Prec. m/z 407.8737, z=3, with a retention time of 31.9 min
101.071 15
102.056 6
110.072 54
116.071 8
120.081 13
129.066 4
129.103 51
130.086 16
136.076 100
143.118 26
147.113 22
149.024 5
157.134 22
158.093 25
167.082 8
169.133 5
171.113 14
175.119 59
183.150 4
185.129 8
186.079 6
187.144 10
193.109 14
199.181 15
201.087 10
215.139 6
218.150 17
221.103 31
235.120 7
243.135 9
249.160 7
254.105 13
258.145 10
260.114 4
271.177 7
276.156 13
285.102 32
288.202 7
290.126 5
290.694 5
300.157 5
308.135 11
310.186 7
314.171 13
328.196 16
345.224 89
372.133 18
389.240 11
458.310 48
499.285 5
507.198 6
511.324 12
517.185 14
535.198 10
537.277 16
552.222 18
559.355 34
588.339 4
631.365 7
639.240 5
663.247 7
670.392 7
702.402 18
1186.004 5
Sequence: HM[+15.9949]SYQTLGLR (prob. 99%)
PTMs: oxidation on M2
Theoretical neutral mass: 1220.5972 Da
Backbone bonds with an ion: 8 of 9
From protein: Lipoprotein (TPE_2481, S6A1W7)
Protein positions: 183-192
Measured neutral mass: 1220.599 Da
Annotated peaks:
101.071 15 immonium Q
102.056 6 none
110.072 54 immonium H
116.071 8 none
120.081 13 none
129.066 4 none
129.103 51 none
130.086 16 none
136.076 100 immonium Y
143.118 26 internal LG-CO
147.113 22 none
149.024 5 none
157.134 22 none
158.093 25 y1-NH3
167.082 8 none
169.133 5 none
171.113 14 internal LG
175.119 59 y1
183.150 4 none
185.129 8 none
186.079 6 none
187.144 10 internal TL-CO
193.109 14 none
199.181 15 none
201.087 10 none
215.139 6 internal TL
218.150 17 none
221.103 31 b2-CH4SO
235.120 7 none
243.135 9 none
249.160 7 none
254.105 13 none
258.145 10 none
260.114 4 none
271.177 7 y2-NH3
276.156 13 none
285.102 32 b2
288.202 7 y2
290.126 5 none
290.694 5 none
300.157 5 none
308.135 11 b3-CH4SO
310.186 7 none
314.171 13 none
328.196 16 y3-NH3
345.224 89 y3
372.133 18 b3
389.240 11 none
458.310 48 y4
499.285 5 none
507.198 6 a4
511.324 12 none
517.185 14 b4-H2O
535.198 10 b4
537.277 16 none
552.222 18 none
559.355 34 y5
588.339 4 none
631.365 7 none
639.240 5 none
663.247 7 b5
670.392 7 y6-NH3
702.402 18 none
1186.004 5 none

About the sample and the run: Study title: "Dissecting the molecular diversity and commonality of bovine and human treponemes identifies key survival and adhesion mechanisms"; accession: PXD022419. Recorded for this sample: organism: Treponema pedis; material: cell pellet. Enzyme: trypsin. Analysis was carried out on Q Exactive.